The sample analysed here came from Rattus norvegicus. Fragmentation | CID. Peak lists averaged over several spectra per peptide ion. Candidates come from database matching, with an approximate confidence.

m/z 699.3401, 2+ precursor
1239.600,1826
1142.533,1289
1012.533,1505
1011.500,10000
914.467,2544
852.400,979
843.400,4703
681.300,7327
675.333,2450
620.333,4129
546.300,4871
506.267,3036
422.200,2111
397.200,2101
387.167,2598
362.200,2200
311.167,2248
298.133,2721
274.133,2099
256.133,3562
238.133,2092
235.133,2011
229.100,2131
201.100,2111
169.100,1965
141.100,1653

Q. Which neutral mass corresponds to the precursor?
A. 1396.666 Da [(m/z − 1.00728) × 2].

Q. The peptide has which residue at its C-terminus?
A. K, lysine.

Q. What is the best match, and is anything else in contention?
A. {"ASPMPAPAEPSSQK": "99%"}

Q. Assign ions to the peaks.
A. internal-PA-CO at 141.100, internal-PA at 169.100, internal-PM at 229.100, b3 at 256.133, y3 at 362.200, b4 at 387.167, y8^2 at 422.200, y10^2 at 506.267, y5 at 546.300, y6 at 675.333, y8 at 843.400, b9 at 852.400, y9 at 914.467, y10 at 1011.500, y11 at 1142.533, y12 at 1239.600